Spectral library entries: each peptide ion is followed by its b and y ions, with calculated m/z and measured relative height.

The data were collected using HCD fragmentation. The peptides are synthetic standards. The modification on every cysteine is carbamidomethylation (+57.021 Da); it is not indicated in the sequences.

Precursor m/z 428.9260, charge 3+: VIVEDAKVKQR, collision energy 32
(175.1190, 0.800) <y1> | (213.1598, 0.210) <b2>
(303.1775, 0.110) <y2> | (329.7216, 0.050) <y5(2+)>
(365.2401, 0.280) <y6(2+)> | (422.7536, 0.320) <y7(2+)>
(431.2725, 0.330) <y3> | (487.2749, 0.490) <y8(2+)>
(530.3409, 0.540) <y4> | (536.8091, 1.000) <y9(2+)>
(593.3511, 0.170) <y10(2+)> | (658.4359, 0.230) <y5>
(729.4730, 0.190) <y6> | (844.4999, 0.360) <y7>
(973.5425, 0.180) <y8>

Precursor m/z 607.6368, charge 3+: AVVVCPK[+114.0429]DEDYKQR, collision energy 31
(171.1128, 0.220) <b2> | (175.1190, 0.040) <y1>
(270.1812, 0.160) <b3> | (297.6715, 0.050) <y4(2+)>
(303.1775, 0.040) <y2> | (369.2496, 0.020) <b4>
(431.2725, 0.020) <y3> | (594.3358, 0.080) <y4>
(598.2888, 0.060) <y8(2+)> | (646.8151, 1.000) <y9(2+)>
(709.3628, 0.030) <y5> | (726.8304, 0.770) <y10(2+)>
(776.3646, 0.280) <y11(2+)> | (825.8989, 0.270) <y12(2+)>
(838.4053, 0.060) <y6> | (953.4323, 0.100) <y7>
(1195.5702, 0.020) <y8> | (1292.6229, 0.160) <y9>

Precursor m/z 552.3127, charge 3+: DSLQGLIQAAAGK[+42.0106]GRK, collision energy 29
(147.1128, 0.010) <y1> | (203.0663, 0.090) <b2>
(316.1503, 0.030) <b3> | (360.2354, 0.020) <y3>
(365.2219, 0.010) <y7(2+)> | (400.7405, 0.020) <y8(2+)>
(444.2089, 0.010) <b4> | (464.7698, 0.080) <y9(2+)>
(521.3118, 0.160) <y10(2+)> | (577.8538, 0.070) <y11(2+)>
(587.3624, 0.070) <y5> | (606.3646, 1.000) <y12(2+)>
(658.3995, 0.090) <y6> | (670.3939, 0.630) <y13(2+)>
(726.9359, 0.190) <y14(2+)> | (729.4366, 0.090) <y7>
(800.4737, 0.110) <y8> | (928.5323, 0.080) <y9>
(1041.6163, 0.030) <y10>

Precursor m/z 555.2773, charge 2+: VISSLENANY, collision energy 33
(182.0812, 1.000) <y1> | (213.1598, 0.600) <b2>
(296.1241, 0.280) <y2> | (300.1918, 0.130) <b3>
(387.2238, 0.130) <b4> | (500.3079, 0.130) <b5>
(629.3505, 0.130) <b6> | (743.3934, 0.170) <b7>
(814.4305, 0.170) <b8> | (928.4734, 0.050) <b9>

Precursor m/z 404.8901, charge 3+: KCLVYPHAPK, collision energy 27
(147.1128, 0.200) <y1> | (226.6344, 0.080) <y4(2+)>
(244.1656, 0.420) <y2> | (251.1463, 0.010) <b4(2+)>
(275.1608, 0.560) <y5(2+)> | (289.1329, 0.080) <b2>
(315.2027, 0.470) <y3> | (356.6925, 0.120) <y6(2+)>
(402.2169, 0.170) <b3> | (406.2267, 0.030) <y7(2+)>
(449.7338, 0.270) <b7(2+)> | (452.2616, 0.360) <y4>
(462.7687, 0.090) <y8(2+)> | (485.2524, 0.250) <b8(2+)>
(501.2854, 0.720) <b4> | (533.7787, 0.080) <b9(2+)>
(542.7841, 0.230) <y9(2+)> | (549.3143, 1.000) <y5>
(664.3487, 0.350) <b5> | (712.3777, 0.340) <y6>
(761.4014, 0.110) <b6> | (811.4461, 0.240) <y7>
(898.4604, 0.020) <b7> | (924.5302, 0.020) <y8>
(969.4975, 0.020) <b8>

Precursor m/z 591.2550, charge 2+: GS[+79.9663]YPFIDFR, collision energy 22
(175.1190, 0.030) <y1> | (225.0271, 0.010) <b2>
(322.1874, 0.230) <y2> | (397.7134, 0.550) <y6(2+)>
(437.2143, 0.160) <y3> | (479.2451, 0.080) <y7(2+)>
(550.2984, 0.090) <y4> | (697.3668, 0.130) <y5>
(794.4196, 1.000) <y6> | (957.4828, 0.010) <y7>

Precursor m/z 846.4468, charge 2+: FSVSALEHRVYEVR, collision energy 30
(175.1190, 0.390) <y1> | (235.1077, 0.050) <b2>
(274.1874, 1.000) <y2> | (479.7645, 0.370) <y7(2+)>
(566.2933, 0.050) <y4> | (600.8278, 0.020) <y9(2+)>
(636.3464, 0.020) <y10(2+)> | (665.3617, 0.070) <y5>
(679.8624, 0.020) <y11(2+)> | (709.8568, 0.070) <b12(2+)>
(729.3966, 0.020) <y12(2+)> | (734.3719, 0.060) <b7>
(759.3910, 0.050) <b13(2+)> | (958.5217, 0.070) <y7>
(1027.5320, 0.050) <b9> | (1289.6637, 0.020) <b11>
(1418.7063, 0.370) <b12> | (1517.7747, 0.090) <b13>

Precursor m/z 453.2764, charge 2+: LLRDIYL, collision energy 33
(132.1019, 0.480) <y1> | (227.1754, 0.030) <b2>
(249.6554, 0.140) <b4(2+)> | (295.1652, 0.170) <y2>
(383.2765, 0.060) <b3> | (498.3035, 0.990) <b4>
(611.3875, 1.000) <b5> | (679.3774, 0.170) <y5>
(774.4509, 0.650) <b6> | (792.4614, 0.140) <y6>

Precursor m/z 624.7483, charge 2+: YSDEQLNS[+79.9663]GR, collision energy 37
(175.1190, 0.550) <y1> | (232.1404, 1.000) <y2>
(251.1026, 0.670) <b2> | (366.1296, 0.550) <b3>
(399.1388, 0.160) <y3> | (495.1722, 0.180) <b4>
(513.1817, 0.240) <y4> | (626.2657, 0.520) <y5>
(736.3148, 0.160) <b6> | (998.3939, 0.280) <y8>
(1085.4259, 0.230) <y9>

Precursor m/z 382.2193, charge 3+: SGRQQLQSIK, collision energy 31
(145.0608, 0.100) <b2> | (147.1128, 1.000) <y1>
(215.1139, 0.230) <b4(2+)> | (260.1969, 0.320) <y2>
(279.1432, 0.140) <b5(2+)> | (301.1619, 0.370) <b3>
(335.6852, 0.030) <b6(2+)> | (347.2289, 0.690) <y3>
(429.2205, 0.470) <b4> | (475.2875, 0.480) <y4>
(500.7986, 0.030) <y8(2+)> | (557.2791, 0.990) <b5>
(588.3715, 0.250) <y5> | (670.3631, 0.150) <b6>
(716.4301, 0.030) <y6> | (798.4217, 0.090) <b7>

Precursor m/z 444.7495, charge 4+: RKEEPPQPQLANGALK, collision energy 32
(147.1128, 0.110) <y1> | (260.1969, 0.130) <y2>
(272.1479, 0.010) <b4(2+)> | (289.1557, 0.010) <b7(3+)>
(320.6743, 0.260) <b5(2+)> | (331.2340, 0.040) <y3>
(369.2007, 0.250) <b6(2+)> | (388.2554, 0.210) <y4>
(414.2459, 0.020) <b3> | (433.2299, 1.000) <b7(2+)>
(456.2691, 0.020) <y9(2+)> | (481.7563, 0.180) <b8(2+)>
(502.2984, 0.020) <y5> | (543.2885, 0.130) <b4>
(545.7856, 0.270) <b9(2+)> | (573.3355, 0.030) <y6>
(602.3276, 0.050) <b10(2+)> | (640.3413, 0.100) <b5>
(686.4196, 0.030) <y7> | (737.3940, 0.020) <b6>
(865.4526, 0.220) <b7>

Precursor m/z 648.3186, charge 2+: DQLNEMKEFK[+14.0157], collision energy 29
(161.1284, 0.120) <y1> | (244.0928, 1.000) <b2>
(308.1969, 0.540) <y2> | (357.1768, 0.160) <b3>
(437.2395, 0.140) <y3> | (470.2339, 0.130) <y7(2+)>
(526.7759, 0.430) <y8(2+)> | (565.3344, 0.100) <y4>
(590.8052, 0.290) <y9(2+)> | (600.2624, 0.110) <b5>
(696.3749, 0.240) <y5> | (731.3029, 0.020) <b6>
(825.4175, 0.240) <y6> | (939.4604, 0.900) <y7>
(988.4404, 0.280) <b8> | (1052.5444, 0.710) <y8>
(1135.5088, 0.060) <b9>

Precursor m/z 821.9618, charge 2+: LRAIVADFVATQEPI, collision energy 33
(132.1019, 0.070) <y1> | (229.1547, 1.000) <y2>
(270.1924, 0.010) <b2> | (341.2296, 0.010) <b3>
(358.1973, 0.020) <y3> | (370.2267, 0.010) <b7(2+)>
(443.7609, 0.050) <b8(2+)> | (454.3136, 0.020) <b4>
(493.2951, 0.040) <b9(2+)> | (528.8137, 0.020) <b10(2+)>
(553.3820, 0.040) <b5> | (579.3375, 0.020) <b11(2+)>
(624.4191, 0.020) <b6> | (707.8881, 0.030) <b13(2+)>
(739.4461, 0.240) <b7> | (886.5145, 0.190) <b8>
(985.5829, 0.200) <b9> | (1056.6200, 0.170) <b10>
(1157.6677, 0.080) <b11> | (1285.7263, 0.100) <b12>
(1414.7689, 0.370) <b13>